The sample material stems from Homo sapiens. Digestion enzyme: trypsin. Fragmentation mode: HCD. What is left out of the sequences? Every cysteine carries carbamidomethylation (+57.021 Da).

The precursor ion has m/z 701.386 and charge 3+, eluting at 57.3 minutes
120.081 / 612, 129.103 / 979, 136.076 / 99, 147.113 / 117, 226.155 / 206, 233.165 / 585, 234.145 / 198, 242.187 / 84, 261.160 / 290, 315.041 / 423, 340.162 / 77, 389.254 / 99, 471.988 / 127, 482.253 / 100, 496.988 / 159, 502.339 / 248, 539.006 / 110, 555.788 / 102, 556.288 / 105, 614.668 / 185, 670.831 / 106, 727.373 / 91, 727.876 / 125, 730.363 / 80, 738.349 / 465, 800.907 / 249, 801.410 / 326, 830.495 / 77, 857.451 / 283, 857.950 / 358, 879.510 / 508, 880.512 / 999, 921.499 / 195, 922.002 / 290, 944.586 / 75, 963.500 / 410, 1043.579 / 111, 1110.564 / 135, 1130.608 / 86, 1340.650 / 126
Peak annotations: 147.113 = y1+ +K; 234.145 = y2+ +S; 738.349 = y6+; 963.500 = y8+ +PK; 482.253 = y8++; 1110.564 = y9+ +F; 555.788 = y9++; 1340.650 = y11+ +TE; 670.831 = y11++; 727.373 = y12++ +I; 800.907 = y13++ +F; 857.451 = y14++ +L; 921.499 = y15++ +K; 614.668 = y15+++; 261.160 = b2+ +FL; 389.254 = b3+ +K; 502.339 = b4+ +L; 129.103 = y1-H2O+; 233.165 = a2+; 226.155 = int PK; 242.187 = int LK; 730.363 = int PKPEFM; 120.081 = Imm-F; 556.288 = y9++ iso1; 727.876 = y12++ iso1; 801.410 = y13++ iso1; 857.950 = y14++ iso1; 922.002 = y15++ iso1
ID: FLKLFITEFPKPEFMSK
Confidence in the match: 99%
Could also be: none
Mods: none; Molecular formula: C104H156N20O24S; Monoisotopic mass: 2101.1322 Da; Intensity explained: 71%; From protein: 5'-AMP-activated protein kinase subunit gamma-1 (PRKAG1, P54619); Residues: 175-191; Species: Homo sapiens; Precursor neutral mass: 2101.136 Da; Order taken from the database: F1-L2, T7-E8, P10-K11, P12-M15